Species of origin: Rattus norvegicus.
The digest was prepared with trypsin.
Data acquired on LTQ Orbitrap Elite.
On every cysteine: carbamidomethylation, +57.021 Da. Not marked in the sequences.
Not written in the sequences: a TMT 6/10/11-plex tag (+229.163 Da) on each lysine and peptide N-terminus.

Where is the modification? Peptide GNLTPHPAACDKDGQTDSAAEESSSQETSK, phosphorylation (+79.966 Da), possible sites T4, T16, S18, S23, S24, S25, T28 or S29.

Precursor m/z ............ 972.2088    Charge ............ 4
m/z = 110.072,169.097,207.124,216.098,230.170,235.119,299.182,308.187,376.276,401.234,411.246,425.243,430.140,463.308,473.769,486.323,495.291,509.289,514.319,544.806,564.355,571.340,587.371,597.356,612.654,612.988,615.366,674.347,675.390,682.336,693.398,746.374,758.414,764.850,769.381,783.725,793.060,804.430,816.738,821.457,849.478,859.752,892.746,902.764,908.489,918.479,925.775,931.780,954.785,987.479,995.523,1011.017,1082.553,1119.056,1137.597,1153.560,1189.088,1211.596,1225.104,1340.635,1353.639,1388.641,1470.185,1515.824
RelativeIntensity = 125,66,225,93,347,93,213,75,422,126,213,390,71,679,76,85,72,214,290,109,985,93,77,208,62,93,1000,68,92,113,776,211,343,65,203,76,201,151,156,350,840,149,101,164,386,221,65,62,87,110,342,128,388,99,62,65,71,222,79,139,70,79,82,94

The ion evidence from b17+++ at 746.374 and b17++ at 1119.056 matches a modified S18 and not a modification on T16. The signal assigned to y8+ at 1082.553, y9+ at 1211.596 and y10+ at 1340.635 is compatible with S18 and not with S23. What is seen for y7+ at 995.523, y8+ at 1082.553 and y9+ at 1211.596 fits S18 and does not fit S24. It sits on S18: GNLTPHPAACDKDGQTDS(+79.97)AAEESSSQETSK.

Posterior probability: 0.85
Alternatives: GNLTPHPAACDKDGQT(+79.97)DSAAEESSSQETSK [0.10]
Peak assignments under the best match: imm(H) 110.072; internal-PA 169.097; internal-PH-CO 207.124; internal-SQ 216.098; whole tag 230.170; internal-PH 235.119; y1+ 376.276; b2+ 401.234; b6++ 425.243; y2+ 463.308; b7++ 473.769; a3+ 486.323; b8++ 509.289; b3+ 514.319; b9++ 544.806; y3+ 564.355; a4+ 587.371; b4-H2O+ 597.356; b13+++ 612.654; b13+++ M+1 612.988; b4+ 615.366; b15+++ 674.347; y4-H2O+ 675.390; b11++ 682.336; y4+ 693.398; b17+++ 746.374; y5-NH3+ 804.430; y5+ 821.457; b6+ 849.478; y6+ 908.489; b13++ 918.479; y7+ 995.523; b15++ 1011.017; y8+ 1082.553; b17++ 1119.056; b18-H3PO4++ 1153.560; b19-H3PO4++ 1189.088; y9+ 1211.596; y10+ 1340.635; b22-H3PO4++ 1353.639; y24-H3PO4++ 1470.185